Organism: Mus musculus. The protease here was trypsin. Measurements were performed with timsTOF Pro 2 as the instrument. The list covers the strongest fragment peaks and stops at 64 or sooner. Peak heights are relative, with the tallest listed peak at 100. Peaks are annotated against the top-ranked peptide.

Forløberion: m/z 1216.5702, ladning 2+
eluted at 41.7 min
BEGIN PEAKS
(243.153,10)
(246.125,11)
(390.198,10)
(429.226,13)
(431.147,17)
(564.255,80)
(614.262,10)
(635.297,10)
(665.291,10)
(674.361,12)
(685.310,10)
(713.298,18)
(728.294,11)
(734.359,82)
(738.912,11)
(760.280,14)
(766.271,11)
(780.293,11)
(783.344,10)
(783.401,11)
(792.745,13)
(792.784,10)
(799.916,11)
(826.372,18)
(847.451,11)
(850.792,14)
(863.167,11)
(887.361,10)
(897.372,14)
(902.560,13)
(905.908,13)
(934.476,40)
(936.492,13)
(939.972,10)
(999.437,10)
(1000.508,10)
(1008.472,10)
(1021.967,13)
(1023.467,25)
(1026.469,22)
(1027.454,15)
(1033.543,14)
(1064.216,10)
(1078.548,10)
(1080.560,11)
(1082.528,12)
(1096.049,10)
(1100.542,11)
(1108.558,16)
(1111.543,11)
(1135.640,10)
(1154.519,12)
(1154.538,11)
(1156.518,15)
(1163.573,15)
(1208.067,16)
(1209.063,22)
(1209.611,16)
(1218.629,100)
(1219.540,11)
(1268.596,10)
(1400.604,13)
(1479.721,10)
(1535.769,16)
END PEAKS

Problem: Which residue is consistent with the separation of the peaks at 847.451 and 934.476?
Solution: The gap amounts to 87.025; the matching residue is serine (S) at residue mass 87.032.

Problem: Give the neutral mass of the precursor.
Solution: 2431.126 Da = 2 × (m/z − 1.00728).

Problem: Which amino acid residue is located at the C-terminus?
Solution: It is arginine (R).

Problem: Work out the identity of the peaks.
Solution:
564.255,y5
734.359,y7
847.451,y8
934.476,y9
1033.543,y10
1021.967,y18++
390.198,b3
713.298,b5
826.372,b6
1026.469,b8
1154.519,b9
243.153,b2-H2O
1208.067,prec-NH3++

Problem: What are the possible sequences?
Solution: FIEC[+57.0215]YIAEQNMVSIAVGC[+57.0215]ATR
Chance of being right: 0.99
Next best: none